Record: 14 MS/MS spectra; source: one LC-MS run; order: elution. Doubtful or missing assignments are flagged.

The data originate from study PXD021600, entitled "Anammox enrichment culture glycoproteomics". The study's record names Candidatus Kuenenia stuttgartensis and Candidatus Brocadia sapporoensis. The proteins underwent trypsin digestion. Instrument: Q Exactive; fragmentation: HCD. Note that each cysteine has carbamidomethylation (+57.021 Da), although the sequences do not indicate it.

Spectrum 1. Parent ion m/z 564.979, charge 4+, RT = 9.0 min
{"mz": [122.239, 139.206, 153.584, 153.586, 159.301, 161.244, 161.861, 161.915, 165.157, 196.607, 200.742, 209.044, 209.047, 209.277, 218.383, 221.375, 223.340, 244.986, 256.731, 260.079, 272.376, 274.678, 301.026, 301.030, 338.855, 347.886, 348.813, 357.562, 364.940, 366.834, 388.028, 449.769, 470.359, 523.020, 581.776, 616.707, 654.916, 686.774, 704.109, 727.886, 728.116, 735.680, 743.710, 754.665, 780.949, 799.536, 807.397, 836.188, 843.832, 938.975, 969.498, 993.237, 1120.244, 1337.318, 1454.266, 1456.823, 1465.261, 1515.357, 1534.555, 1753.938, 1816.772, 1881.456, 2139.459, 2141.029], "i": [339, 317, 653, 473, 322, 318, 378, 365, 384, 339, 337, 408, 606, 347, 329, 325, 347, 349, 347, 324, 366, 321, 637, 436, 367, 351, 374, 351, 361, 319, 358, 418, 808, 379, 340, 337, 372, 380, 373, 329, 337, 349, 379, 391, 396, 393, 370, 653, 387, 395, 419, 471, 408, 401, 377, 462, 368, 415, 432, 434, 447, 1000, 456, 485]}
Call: unknown

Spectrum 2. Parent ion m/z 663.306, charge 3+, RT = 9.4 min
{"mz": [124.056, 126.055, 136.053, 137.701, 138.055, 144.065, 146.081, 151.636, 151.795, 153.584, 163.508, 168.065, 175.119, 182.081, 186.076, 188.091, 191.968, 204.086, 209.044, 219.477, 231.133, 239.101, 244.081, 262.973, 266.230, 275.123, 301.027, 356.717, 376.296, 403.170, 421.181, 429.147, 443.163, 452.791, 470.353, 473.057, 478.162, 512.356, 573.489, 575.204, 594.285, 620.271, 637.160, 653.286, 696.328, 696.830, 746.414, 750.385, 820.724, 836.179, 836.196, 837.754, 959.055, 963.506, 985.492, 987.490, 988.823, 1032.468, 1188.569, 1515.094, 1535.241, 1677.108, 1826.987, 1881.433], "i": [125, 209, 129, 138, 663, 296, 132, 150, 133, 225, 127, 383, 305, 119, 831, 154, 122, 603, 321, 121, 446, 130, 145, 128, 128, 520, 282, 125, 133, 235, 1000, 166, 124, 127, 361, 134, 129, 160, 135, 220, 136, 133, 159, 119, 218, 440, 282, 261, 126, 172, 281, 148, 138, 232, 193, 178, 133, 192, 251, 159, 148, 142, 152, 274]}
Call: not identified

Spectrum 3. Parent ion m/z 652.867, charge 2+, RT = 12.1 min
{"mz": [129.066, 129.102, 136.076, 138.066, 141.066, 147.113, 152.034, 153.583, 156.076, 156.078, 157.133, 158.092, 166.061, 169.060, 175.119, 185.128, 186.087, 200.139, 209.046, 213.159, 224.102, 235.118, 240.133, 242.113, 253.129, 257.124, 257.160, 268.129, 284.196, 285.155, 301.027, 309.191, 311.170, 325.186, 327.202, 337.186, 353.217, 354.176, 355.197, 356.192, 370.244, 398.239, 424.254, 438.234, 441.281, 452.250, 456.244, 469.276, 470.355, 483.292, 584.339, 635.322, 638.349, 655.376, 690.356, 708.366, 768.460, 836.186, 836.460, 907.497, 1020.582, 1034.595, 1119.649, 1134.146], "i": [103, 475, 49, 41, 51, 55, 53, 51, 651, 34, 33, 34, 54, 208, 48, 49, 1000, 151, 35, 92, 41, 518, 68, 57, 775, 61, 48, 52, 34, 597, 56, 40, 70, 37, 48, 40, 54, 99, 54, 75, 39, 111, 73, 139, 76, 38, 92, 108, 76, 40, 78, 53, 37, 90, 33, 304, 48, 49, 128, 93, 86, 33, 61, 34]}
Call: GLGGALYAGVTGIR 35%
Explained peaks: y1 at 175.119, y8 at 836.460, y10 at 1020.582, b4 at 285.155, b5 at 356.192, b6 at 469.276, y1-NH3 at 158.092, a3 at 200.139, a4 at 257.160, a6 at 441.281, Imm-Y at 136.076

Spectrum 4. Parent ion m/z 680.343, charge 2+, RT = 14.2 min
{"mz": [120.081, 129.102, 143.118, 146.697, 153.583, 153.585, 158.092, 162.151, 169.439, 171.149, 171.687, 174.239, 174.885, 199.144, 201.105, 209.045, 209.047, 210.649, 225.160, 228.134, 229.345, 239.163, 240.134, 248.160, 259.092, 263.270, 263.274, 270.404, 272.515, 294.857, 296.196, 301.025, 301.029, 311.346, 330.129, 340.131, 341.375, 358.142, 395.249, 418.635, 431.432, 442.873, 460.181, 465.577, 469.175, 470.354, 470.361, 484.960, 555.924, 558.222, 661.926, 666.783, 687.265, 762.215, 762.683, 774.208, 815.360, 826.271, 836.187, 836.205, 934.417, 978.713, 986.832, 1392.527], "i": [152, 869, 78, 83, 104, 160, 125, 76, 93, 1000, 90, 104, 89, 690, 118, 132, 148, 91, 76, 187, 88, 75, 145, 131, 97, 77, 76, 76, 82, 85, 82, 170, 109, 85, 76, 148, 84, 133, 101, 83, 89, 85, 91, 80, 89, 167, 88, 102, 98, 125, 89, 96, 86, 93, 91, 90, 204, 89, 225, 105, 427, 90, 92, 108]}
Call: none found

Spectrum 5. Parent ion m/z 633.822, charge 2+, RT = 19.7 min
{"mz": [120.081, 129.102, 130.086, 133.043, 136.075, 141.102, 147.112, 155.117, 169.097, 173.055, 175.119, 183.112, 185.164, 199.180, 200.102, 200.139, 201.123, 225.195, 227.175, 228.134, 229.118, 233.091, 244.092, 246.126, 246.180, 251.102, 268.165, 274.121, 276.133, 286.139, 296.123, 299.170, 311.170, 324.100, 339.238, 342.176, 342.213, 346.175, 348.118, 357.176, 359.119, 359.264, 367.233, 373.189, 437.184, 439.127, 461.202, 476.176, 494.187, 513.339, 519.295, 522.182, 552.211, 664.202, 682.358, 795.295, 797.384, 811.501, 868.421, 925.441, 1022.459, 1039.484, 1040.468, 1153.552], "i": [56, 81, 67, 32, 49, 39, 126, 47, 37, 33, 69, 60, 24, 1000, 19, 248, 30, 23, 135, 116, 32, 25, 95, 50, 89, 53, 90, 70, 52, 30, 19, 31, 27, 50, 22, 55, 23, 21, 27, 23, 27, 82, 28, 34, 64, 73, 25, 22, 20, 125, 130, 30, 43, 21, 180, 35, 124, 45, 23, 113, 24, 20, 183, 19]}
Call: IIDESFCRVK 55%
Explained peaks: y1 at 147.112, y2 at 246.180, y7 at 925.441, y8 at 1040.468, y9 at 1153.552, b2 at 227.175, y1-H2O at 129.102, y1-NH3 at 130.086, y8-H2O at 1022.459, a2 at 199.180, Imm-F at 120.081, Imm-C(cam) at 133.043

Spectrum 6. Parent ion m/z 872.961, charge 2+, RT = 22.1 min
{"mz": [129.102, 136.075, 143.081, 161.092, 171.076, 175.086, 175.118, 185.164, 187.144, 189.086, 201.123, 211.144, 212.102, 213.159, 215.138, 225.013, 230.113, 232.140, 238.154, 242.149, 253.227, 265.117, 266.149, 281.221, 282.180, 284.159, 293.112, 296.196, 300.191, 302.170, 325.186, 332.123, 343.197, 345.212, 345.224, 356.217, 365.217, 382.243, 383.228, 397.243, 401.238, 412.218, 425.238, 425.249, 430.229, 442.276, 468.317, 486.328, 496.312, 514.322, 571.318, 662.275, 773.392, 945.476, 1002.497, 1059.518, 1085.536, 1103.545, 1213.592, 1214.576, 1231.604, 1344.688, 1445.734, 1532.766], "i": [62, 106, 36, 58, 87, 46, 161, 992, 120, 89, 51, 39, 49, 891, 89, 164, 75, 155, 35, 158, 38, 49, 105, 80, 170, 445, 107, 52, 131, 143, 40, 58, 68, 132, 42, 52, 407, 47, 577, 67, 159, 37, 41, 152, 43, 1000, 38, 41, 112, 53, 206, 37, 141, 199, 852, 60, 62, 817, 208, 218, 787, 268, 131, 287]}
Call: ISVTPPTEMENGLTKK 40%
Explained peaks: y12 at 1344.688, y13 at 1445.734, b2 at 201.123, b3 at 300.191, b4 at 401.238, b10 at 1085.536, y1-H2O at 129.102, b3-H2O at 282.180, b4-H2O at 383.228

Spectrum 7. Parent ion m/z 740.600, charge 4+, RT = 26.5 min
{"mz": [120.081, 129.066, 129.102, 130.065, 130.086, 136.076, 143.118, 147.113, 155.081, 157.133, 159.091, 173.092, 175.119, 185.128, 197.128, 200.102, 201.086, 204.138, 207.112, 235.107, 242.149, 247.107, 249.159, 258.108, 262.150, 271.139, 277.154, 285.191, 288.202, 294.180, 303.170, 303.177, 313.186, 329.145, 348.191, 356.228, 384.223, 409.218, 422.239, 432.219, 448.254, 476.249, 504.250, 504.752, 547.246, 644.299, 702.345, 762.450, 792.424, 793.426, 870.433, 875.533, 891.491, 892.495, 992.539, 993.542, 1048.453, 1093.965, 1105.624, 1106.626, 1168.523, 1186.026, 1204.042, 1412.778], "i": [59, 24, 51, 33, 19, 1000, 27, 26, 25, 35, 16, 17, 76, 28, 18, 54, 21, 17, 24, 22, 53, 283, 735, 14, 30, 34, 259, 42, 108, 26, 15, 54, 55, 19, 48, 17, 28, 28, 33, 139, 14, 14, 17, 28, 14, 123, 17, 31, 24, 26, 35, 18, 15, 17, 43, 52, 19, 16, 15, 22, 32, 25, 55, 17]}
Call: no reliable match

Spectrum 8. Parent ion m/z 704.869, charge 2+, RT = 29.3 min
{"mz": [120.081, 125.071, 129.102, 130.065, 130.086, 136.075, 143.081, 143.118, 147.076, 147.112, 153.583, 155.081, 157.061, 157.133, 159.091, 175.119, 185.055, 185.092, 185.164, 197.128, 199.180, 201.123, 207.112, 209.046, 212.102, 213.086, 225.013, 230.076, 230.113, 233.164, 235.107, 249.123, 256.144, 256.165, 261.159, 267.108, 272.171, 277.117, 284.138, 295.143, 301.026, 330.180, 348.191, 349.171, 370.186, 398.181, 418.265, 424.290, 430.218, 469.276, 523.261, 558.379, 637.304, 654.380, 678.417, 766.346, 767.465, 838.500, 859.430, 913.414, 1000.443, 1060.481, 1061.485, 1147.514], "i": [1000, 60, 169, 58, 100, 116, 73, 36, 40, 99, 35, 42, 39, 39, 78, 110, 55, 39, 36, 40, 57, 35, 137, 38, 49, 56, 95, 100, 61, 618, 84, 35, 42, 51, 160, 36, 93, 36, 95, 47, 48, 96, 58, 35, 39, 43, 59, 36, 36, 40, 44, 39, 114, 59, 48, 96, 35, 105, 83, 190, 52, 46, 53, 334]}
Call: not identified

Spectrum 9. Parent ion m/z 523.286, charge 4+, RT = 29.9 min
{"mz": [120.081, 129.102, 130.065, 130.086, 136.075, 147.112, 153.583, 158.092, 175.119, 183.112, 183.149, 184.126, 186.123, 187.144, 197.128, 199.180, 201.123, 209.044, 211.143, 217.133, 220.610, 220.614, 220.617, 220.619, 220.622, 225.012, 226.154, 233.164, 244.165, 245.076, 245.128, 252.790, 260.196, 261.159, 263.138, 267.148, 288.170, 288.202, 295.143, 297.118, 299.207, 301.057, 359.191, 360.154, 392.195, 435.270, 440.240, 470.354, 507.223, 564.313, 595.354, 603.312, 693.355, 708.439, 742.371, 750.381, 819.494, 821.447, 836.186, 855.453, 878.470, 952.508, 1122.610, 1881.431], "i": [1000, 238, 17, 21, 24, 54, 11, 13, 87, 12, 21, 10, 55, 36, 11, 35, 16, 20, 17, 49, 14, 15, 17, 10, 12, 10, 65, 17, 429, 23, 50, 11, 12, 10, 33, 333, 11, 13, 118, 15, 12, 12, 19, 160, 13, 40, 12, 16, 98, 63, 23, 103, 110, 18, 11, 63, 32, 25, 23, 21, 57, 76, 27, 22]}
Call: FPIRVELEDLGKEEFLR 99%
Explained peaks: y1 at 175.119, y2 at 288.202, y3 at 435.270, y4 at 564.313, y5 at 693.355, y6 at 821.447, y7 at 878.470, b2 at 245.128, y1-NH3 at 158.092, a2 at 217.133, LGK internal at 299.207, PIRVE internal at 595.354, PIRVEL internal at 708.439, Imm-F at 120.081

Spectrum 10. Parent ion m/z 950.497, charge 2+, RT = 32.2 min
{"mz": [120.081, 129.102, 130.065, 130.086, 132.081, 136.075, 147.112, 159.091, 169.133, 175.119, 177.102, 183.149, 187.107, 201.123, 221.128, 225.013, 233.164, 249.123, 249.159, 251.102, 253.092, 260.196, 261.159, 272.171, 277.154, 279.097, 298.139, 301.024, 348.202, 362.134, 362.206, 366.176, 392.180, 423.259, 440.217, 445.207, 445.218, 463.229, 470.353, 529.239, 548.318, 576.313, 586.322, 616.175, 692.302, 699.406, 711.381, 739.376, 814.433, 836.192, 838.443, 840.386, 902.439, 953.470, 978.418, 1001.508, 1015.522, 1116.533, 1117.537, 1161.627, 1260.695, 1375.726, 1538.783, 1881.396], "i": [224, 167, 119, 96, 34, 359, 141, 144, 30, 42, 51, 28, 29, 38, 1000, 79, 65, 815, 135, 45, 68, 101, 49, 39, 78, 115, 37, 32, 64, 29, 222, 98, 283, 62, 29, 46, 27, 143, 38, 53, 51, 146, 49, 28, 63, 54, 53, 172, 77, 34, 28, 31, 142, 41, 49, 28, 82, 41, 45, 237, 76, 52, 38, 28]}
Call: TFLYDVPLHDLYYLK 99%
Explained peaks: y1 at 147.112, y2 at 260.196, y3 at 423.259, y4 at 586.322, y5 at 699.406, y6 at 814.433, y9 at 1161.627, y10 at 1260.695, y11 at 1375.726, y12 at 1538.783, b2 at 249.123, b3 at 362.206, y1-H2O at 129.102, y1-NH3 at 130.086, a2 at 221.128, FL-CO internal at 233.164, LY-CO internal at 249.159, YD-CO internal at 251.102, HD internal at 253.092, FL internal at 261.159, LY internal at 277.154, YD internal at 279.097, PLH internal at 348.202, LHD internal at 366.176, LYD internal at 392.180, LYY internal at 440.217, PLHD internal at 463.229, HDLY internal at 529.239, PLHDL internal at 576.313, PLHDLY internal at 739.376, Imm-F at 120.081, Imm-Y at 136.075

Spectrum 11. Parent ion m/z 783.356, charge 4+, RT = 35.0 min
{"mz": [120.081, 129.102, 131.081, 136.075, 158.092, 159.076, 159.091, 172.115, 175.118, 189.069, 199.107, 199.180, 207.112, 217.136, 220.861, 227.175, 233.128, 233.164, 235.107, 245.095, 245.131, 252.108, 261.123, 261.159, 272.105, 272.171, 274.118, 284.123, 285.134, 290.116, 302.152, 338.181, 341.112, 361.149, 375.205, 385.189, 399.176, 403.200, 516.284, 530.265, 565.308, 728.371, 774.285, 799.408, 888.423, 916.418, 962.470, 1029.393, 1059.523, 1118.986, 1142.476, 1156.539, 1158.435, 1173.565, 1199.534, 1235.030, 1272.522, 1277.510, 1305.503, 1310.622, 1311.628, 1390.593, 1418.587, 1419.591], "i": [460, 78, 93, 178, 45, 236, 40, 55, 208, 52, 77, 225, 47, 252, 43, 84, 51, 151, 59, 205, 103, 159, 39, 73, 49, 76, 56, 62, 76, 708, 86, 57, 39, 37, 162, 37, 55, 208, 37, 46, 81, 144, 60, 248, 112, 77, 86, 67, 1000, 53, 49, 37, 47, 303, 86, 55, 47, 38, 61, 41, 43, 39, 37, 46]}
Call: unassigned

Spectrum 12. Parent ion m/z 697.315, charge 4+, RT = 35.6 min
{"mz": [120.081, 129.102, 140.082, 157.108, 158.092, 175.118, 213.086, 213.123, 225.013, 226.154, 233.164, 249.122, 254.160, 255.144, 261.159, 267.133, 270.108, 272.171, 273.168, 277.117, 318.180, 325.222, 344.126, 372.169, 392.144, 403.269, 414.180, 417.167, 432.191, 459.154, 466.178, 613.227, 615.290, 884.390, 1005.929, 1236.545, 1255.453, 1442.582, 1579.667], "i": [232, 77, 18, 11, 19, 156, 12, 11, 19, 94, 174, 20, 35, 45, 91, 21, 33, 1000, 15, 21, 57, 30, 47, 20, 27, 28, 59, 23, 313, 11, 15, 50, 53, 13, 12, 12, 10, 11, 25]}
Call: no confident match

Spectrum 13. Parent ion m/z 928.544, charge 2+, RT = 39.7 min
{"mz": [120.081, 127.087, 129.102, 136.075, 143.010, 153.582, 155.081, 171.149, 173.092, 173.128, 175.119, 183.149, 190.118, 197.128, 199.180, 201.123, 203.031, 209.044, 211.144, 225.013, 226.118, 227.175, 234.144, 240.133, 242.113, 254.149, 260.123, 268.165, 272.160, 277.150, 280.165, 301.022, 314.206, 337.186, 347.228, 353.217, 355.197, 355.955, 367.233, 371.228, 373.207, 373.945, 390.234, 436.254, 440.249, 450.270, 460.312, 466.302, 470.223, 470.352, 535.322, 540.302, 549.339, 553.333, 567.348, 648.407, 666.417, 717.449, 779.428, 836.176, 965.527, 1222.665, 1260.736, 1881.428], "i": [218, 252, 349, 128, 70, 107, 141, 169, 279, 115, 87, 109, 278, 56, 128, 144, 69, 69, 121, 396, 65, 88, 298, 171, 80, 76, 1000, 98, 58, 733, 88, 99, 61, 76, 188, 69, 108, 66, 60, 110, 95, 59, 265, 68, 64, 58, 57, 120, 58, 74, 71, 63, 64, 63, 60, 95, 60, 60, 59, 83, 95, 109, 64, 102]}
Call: no confident match

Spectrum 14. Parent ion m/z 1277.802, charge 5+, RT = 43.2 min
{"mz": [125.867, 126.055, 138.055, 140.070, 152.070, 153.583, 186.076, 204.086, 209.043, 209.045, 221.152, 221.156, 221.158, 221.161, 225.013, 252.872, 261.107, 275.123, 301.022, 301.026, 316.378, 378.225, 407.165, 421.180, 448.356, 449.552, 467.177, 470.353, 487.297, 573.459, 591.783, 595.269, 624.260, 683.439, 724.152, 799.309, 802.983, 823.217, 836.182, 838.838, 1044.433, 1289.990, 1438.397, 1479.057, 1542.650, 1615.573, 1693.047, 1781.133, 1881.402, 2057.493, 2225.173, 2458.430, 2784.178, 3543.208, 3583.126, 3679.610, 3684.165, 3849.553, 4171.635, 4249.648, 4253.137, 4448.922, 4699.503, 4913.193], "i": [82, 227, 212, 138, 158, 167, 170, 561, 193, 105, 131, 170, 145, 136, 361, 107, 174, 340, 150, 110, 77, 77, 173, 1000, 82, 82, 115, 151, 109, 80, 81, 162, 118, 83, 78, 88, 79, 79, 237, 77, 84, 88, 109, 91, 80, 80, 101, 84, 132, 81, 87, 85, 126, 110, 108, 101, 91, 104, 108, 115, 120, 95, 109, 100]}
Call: none found